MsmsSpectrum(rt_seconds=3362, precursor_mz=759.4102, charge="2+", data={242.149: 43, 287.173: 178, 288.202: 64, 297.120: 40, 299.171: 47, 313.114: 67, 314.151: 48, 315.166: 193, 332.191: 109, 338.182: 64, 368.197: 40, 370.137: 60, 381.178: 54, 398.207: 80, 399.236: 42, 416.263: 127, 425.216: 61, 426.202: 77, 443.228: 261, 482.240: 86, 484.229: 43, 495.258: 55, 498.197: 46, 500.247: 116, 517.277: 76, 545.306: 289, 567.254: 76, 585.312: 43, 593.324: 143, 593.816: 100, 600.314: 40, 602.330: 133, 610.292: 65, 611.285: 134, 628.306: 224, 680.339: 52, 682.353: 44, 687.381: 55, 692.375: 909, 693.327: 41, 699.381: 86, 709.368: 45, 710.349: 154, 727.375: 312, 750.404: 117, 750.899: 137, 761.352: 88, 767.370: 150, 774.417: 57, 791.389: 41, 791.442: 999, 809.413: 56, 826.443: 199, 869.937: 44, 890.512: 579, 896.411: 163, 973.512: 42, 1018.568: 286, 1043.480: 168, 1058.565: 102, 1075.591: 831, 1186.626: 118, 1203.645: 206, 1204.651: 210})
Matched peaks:
mz,ion
288.20,y(2)
416.26,y(3)
545.31,y(4)
692.38,y(5)
791.44,y(6)
890.51,y(7)
1018.57,y(8)
1075.59,y(9)
1203.65,y(10)
602.33,y(10)^2
687.38,y(12)^2
315.17,b(4)
443.23,b(5)
500.25,b(6)
628.31,b(7)
727.38,b(8)
826.44,b(9)
973.51,b(10)
399.24,y(3)-NH3
774.42,y(6)-NH3
1058.57,y(9)-NH3
1186.63,y(10)-NH3
593.32,y(10)-H2O^2
593.82,y(10)-NH3^2
425.22,b(5)-H2O
426.20,b(5)-NH3
482.24,b(6)-H2O
610.29,b(7)-H2O
611.29,b(7)-NH3
709.37,b(8)-H2O
710.35,b(8)-NH3
809.41,b(9)-NH3
287.17,a(4)
600.31,a(7)
699.38,a(8)
750.40,prec-H2O^2
750.90,prec-NH3^2
242.15,internal LQ
299.17,internal GLQ
1204.65,y(10) 13C
Candidate sequences:
* SGGLQGQVVFEQLR	99%
Mods: none | Calculated monoisotopic mass: 1516.7998 Da | Matched intensity: 82% | Bond coverage: 10 of 13 | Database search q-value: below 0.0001 | Measured neutral mass: 1516.806 Da

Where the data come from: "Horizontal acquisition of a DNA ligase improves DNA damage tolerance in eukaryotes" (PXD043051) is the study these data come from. Organism(s): Adineta vaga. Conditions of this sample: material: whole animal soluble protein extract. The protease here was trypsin. Instrument for these spectra: timsTOF Pro.